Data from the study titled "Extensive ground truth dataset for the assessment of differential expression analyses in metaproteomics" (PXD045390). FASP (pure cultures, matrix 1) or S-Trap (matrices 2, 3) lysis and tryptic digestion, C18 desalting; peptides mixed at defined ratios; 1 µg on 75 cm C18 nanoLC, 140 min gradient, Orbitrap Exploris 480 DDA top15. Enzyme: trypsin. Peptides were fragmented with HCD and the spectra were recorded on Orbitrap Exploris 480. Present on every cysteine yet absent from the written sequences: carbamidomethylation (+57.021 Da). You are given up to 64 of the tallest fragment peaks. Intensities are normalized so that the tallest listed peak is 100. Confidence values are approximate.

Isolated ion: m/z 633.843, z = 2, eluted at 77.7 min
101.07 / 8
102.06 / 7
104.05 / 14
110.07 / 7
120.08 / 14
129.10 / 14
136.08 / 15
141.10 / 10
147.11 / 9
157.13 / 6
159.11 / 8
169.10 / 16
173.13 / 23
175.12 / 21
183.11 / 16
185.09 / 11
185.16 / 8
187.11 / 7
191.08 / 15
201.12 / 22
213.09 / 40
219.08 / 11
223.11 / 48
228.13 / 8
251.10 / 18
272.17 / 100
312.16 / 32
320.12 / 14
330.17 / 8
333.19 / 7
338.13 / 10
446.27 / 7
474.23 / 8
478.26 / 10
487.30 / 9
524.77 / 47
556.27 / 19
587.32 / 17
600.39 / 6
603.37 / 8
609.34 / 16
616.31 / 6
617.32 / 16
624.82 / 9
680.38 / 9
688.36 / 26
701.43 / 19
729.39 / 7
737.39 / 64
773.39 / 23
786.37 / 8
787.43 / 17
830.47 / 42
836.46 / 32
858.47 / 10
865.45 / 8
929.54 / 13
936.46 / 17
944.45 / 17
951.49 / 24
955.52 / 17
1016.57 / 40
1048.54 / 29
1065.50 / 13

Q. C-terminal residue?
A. Residue: arginine (R).

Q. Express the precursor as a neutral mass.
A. (m/z − 1.00728) × 2 = 1265.671 Da.

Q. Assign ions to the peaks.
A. 101.07 [Imm-Q]; 102.06 [Imm-E]; 136.08 [Imm-Y]; 175.12 [y1]; 223.11 [a2]; 251.10 [b2]; 312.16 [int VET-18]; 320.12 [b3-18]; 330.17 [int VET]; 338.13 [b3]; 487.30 [y4]; 701.43 [y6]; 830.47 [y7]; 929.54 [y8]; 1016.57 [y9]

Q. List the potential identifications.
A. SYSVETIQALR 0.90
Likely co-fragmented peptide: GGMLKDPSSAPAVAAELER (3+, m/z 633.66): 617.32 [y5]; 688.36 [y6]; 787.43 [y7]; 858.47 [y8]; 944.45 [b10]; 955.52 [y9]